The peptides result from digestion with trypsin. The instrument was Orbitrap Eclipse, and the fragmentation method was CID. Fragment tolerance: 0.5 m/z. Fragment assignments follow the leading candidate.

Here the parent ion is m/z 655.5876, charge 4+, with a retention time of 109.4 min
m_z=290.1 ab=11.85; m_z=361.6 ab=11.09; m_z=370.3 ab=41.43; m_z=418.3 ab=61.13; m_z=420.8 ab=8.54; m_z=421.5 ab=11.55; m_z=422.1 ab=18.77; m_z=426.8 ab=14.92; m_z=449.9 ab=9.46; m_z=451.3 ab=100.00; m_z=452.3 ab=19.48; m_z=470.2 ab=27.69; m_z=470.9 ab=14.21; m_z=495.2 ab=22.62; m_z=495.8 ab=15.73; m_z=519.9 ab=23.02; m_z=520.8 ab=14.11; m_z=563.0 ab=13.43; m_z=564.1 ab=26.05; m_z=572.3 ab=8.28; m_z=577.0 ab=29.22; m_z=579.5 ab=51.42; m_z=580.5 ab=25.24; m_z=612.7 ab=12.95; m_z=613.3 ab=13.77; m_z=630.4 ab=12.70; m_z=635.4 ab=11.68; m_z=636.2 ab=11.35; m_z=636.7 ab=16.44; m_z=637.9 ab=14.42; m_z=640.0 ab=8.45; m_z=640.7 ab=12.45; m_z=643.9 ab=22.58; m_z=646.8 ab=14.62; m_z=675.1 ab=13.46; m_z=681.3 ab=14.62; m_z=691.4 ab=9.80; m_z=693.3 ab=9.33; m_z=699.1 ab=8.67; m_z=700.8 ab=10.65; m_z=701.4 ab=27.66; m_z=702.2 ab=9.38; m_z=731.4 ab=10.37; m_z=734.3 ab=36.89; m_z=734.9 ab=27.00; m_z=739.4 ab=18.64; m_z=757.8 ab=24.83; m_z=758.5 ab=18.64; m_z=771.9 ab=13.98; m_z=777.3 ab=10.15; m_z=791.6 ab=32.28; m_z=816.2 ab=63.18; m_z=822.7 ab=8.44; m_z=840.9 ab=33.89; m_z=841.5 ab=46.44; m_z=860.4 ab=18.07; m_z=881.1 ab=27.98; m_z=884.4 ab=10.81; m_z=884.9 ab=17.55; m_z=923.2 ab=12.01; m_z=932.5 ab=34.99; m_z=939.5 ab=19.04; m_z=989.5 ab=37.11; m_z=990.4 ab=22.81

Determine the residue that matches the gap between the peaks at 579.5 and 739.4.
Spacing 159.9 -> cysteine (C) with carbamidomethylation, residue mass 160.0.

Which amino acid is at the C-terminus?
K, lysine.

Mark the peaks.
451.3 [y(1) +K[TMTpro]]; 579.5 [y(2) +Q]; 739.4 [y(3) +C[Carbamidomethyl]]; 370.3 [y(3)(2+)]; 426.8 [y(4)(2+) +L]; 939.5 [y(5) +S]; 519.9 [y(6)(2+) +V]; 734.3 [y(9)(2+) +QDW]; 816.2 [y(10)(2+) +Y]; 418.3 [b(1) +[TMTpro]-I]; 630.4 [b(3) +PD]; 731.4 [b(4) +T]; 860.4 [b(5) +E]; 989.5 [b(6) +E]; 791.6 [b(10)(2+)]; 840.9 [b(11)(2+) +V]; 884.4 [b(12)(2+) +S]; 452.3 [y(1) 13C]; 580.5 [y(2) 13C]; 990.4 [b(6) 13C]

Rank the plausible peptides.
[TMTpro]-IPDTEEYQDWVSLC[Carbamidomethyl]QK[TMTpro], probability 0.99

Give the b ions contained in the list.
b1, b3, b4, b5, b6, b10, b11 and b12.

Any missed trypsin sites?
No.

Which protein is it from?
Interphotoreceptor matrix proteoglycan 1 (Impg1, Q8R1W8), residues 116 to 131.